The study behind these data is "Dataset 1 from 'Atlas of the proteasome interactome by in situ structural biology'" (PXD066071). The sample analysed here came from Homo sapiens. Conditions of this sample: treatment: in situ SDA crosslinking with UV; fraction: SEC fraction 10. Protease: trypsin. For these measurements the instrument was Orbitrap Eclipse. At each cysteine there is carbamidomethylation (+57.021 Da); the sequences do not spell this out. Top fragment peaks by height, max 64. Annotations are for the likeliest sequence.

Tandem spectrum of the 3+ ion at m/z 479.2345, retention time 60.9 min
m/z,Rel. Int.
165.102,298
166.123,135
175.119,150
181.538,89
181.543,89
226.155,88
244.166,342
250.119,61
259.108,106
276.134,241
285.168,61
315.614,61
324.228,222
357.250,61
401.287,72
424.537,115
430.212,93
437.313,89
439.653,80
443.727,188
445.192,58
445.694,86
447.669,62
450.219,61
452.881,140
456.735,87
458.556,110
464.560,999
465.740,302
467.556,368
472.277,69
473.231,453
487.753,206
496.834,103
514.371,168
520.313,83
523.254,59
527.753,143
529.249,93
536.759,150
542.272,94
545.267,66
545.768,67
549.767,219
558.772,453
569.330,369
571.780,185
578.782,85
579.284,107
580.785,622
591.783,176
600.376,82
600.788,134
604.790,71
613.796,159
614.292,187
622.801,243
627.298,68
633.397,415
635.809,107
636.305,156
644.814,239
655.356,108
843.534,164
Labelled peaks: y1 = 175.119, b2-17 = 259.108, b2 = 276.134, y3 = 401.287, y11^3+ = 430.212, precursor-18^3+ = 473.231, y4 = 514.371, y9-17^2+ = 536.759, y9^2+ = 545.267, y9^2+ iso1 = 545.768, y10-18^2+ = 571.780, y10^2+ = 580.785, y11-18^2+ = 635.809, y11-17^2+ = 636.305, y11^2+ = 644.814
Candidate: FQADGTYTLIIR with a calcium ion in place of two protons (+37.947 Da); the site is not settled
Confidence: 90%
Alternatives: none close
From protein: 26S proteasome non-ATPase regulatory subunit 3 (PSMD3, O43242)
Protein's organism: Homo sapiens